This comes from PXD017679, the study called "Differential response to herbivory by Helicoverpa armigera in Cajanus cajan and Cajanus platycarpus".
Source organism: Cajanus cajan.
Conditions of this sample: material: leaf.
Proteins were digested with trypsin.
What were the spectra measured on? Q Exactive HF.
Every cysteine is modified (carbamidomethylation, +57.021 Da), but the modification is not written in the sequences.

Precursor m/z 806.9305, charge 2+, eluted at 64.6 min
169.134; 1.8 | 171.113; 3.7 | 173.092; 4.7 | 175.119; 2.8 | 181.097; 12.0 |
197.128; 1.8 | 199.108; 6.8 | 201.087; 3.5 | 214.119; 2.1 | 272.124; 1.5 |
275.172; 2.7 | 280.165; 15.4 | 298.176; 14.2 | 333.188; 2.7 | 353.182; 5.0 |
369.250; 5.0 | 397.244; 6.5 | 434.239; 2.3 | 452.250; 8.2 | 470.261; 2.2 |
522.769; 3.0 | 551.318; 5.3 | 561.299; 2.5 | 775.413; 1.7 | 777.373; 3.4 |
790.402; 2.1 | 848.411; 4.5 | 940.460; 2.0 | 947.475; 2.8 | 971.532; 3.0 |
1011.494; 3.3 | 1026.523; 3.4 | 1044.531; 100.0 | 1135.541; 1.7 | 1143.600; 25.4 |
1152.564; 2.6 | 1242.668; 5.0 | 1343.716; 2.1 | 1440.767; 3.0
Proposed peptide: ATPTVVPVASEVEASR
How sure: almost certain, 99%
Formula: C69H117N19O25 | Error: -0.2 ppm | Cleavages seen: 11 of 15 | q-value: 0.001 | From protein: Ferredoxin--nitrite reductase, chloroplastic (KK1_046628, A0A151UD23) | Position in protein: 25-40 | Taxon: Cajanus cajan | Neutral mass: 1611.846 Da | Cleavage: one end was not made by the enzyme | Residues the ladder does not order: A1-T2, S10-E11, V12-E13, A14-S15
Annotation: 175.12 (y(1)); 333.19 (y(3)); 561.30 (y(5)); 777.37 (y(7)); 848.41 (y(8)); 947.48 (y(9)); 1044.53 (y(10)); 522.77 (y(10)²⁺); 1143.60 (y(11)); 1242.67 (y(12)); 1343.72 (y(13)); 1440.77 (y(14)); 173.09 (b(2)); 470.26 (b(5)); 1026.52 (y(10)-H2O); 353.18 (b(4)-H2O); 452.25 (b(5)-H2O); 551.32 (b(6)-H2O); 169.13 (internal-VP-CO); 171.11 (internal-VA); 181.10 (internal-TP-H2O); 197.13 (internal-VP); 199.11 (internal-TP); 201.09 (internal-EA); 280.17 (internal-PTV-H2O); 298.18 (internal-PTV); 397.24 (internal-PTVV)